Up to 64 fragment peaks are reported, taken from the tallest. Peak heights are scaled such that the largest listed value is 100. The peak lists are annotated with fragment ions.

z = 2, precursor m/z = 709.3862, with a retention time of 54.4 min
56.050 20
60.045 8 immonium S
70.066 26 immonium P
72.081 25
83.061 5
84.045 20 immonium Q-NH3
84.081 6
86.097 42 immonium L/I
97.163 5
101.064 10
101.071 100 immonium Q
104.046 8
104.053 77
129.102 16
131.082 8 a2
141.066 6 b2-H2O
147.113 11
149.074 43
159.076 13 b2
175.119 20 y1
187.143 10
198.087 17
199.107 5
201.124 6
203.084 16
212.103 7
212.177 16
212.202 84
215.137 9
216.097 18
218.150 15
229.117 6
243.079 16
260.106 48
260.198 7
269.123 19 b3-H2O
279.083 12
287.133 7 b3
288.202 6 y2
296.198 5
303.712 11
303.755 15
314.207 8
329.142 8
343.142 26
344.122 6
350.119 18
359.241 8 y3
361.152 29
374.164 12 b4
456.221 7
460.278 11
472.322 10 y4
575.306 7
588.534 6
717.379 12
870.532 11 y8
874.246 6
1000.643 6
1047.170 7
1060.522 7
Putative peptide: ASQSSSPTSILALR
Estimated confidence: near certain
Modified residues: none; Molecular formula: C59H104N18O22; Precursor mass error: +0.4 ppm; Share of listed intensity explained: 31%; Bonds covered: 8 of 13; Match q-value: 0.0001

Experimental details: Source organism: Fructobacillus tropaeoli. Cell-free extract separated by SEC (Superdex 200) with ICP-MS detection of Se; main peak collected, reduced (DTT), alkylated (iodoacetamide), trypsin digested on filter; nanoLC C18 90 min gradient, Q Exactive HF MS/MS. Sample details: strain: CRL 2034; material: cell-free extract; medium: MRSf; time: 24 h growth; extract: size-exclusion chromatography selenium peak fraction, trypsin digest. Digestion of the proteins employed trypsin. Spectra from Q Exactive HF, fragmentation method HCD.